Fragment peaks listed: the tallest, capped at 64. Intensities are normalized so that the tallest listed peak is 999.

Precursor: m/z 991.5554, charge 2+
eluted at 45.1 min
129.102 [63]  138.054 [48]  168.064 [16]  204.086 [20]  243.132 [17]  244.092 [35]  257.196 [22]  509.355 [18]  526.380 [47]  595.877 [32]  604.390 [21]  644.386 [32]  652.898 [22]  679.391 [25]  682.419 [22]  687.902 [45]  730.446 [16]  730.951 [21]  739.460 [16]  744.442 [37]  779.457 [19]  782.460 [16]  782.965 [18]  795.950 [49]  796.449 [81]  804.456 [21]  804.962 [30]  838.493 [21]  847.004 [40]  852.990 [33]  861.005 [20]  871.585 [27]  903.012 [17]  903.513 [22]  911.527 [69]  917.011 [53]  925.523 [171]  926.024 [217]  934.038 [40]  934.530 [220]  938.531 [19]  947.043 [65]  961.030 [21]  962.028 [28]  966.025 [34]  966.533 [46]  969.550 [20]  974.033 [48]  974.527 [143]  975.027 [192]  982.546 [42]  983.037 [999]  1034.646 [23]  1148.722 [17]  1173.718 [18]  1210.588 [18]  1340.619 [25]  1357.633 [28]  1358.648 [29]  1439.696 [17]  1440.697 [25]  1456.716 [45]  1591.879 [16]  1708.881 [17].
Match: KKLRVFVYRNSLCIEN, probability 0.99
Mods: none
Elemental formula: C89H148N26O23S
Calculated mass: 1981.0931 Da
Bonds covered: 10 of 15
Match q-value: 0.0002
Protein: Transforming growth factor-beta-induced protein ig-h3 (TGFBI, Q15582)
Location: 461-476
Stretches of unproven order: L3-R4, V5-F6, S11-C13
Fragment ions: y10 (1210.588), y12 (1456.716), b2 (257.196), b4 (526.380), b7 (871.585), b8 (1034.646), b9(2+) (595.877), b10(2+) (652.898), b13(2+) (804.456), b14(2+) (861.005), b15(2+) (925.523), y2-18 (244.092), y11-17 (1340.619), y12-17 (1439.696), y14-17 (1708.881), b4-17 (509.355), b9-17 (1173.718), b10-17(2+) (644.386), b11-17(2+) (687.902), b12-17(2+) (744.442), b13-17(2+) (795.950), b15-17(2+) (917.011), p-18(2+) (982.546), p-17(2+) (983.037), internal-IE (243.132), b13-17(2+)+i (796.449), b13(2+)+i (804.962), b15(2+)+i (926.024), y12-17+i (1440.697)

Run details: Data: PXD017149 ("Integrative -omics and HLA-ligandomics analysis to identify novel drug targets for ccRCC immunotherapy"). The analysed material came from Homo sapiens. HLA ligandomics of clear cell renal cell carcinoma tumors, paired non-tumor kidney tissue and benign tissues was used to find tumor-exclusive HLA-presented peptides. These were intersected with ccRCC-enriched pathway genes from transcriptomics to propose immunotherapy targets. Sample details: material: tumor tissue; clinical group: clear cell renal cell carcinoma; extract: HLA class II peptides (Tü39 and L243 immunoprecipitation). Digestion enzyme: none used. Run on LTQ Orbitrap, fragmented with HCD.